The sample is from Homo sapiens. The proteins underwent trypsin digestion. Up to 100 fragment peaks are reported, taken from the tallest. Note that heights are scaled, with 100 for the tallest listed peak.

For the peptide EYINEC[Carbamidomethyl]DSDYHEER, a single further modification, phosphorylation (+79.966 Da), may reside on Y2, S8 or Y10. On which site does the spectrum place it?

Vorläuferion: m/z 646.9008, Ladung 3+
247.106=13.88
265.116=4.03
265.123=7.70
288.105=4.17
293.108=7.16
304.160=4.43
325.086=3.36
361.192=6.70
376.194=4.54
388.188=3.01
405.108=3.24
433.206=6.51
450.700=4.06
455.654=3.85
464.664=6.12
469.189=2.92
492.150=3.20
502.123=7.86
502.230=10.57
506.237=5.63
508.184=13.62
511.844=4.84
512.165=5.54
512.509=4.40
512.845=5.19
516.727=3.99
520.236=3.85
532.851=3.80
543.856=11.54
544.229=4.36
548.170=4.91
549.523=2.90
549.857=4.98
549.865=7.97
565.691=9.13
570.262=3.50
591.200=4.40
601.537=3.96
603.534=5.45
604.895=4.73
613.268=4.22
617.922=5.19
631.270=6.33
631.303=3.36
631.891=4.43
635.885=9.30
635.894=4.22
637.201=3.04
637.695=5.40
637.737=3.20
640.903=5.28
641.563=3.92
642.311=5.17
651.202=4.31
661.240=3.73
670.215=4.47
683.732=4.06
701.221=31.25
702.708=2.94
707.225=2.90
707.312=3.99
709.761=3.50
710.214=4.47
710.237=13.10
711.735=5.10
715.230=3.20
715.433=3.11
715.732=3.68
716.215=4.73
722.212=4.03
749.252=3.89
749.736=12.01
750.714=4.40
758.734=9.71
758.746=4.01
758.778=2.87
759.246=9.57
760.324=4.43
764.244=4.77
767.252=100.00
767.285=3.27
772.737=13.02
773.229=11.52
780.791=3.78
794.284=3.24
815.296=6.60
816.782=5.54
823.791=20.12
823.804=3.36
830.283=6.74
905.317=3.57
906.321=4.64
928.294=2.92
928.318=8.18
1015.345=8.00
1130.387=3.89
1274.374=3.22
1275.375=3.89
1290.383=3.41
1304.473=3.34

Site assignment: Y10 (EYINEC[Carbamidomethyl]DSDY[Phospho]HEER). Y10, not S8, is consistent with y6++ at 464.664 and y6 at 928.318. The site that agrees with y7++ at 508.184, y11++ at 767.252 and y12++ at 823.791 is Y10 and not Y2.

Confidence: near certain
Annotation: 265.116 -> a2 | 293.108 -> b2 | 304.160 -> y2 | 388.188 -> b3-H2O | 405.108 -> internal EC[Carbamidomethyl]D | 433.206 -> y3 | 455.654 -> y6-H2O++ | 464.664 -> y6++ | 502.230 -> b4-H2O | 508.184 -> y7++ | 520.236 -> b4 | 565.691 -> y8++ | 570.262 -> y4 | 631.270 -> b5-H2O | 637.201 -> y9-NH3++ | 640.903 -> p-H2O+++ | 701.221 -> y10-H2O++ | 710.237 -> y10++ | 758.734 -> y11-NH3++ | 767.252 -> y11++ | 823.791 -> y12++ | 905.317 -> y13++ | 906.321 -> b7-H2O | 928.318 -> y6 | 1015.345 -> y7 | 1130.387 -> y8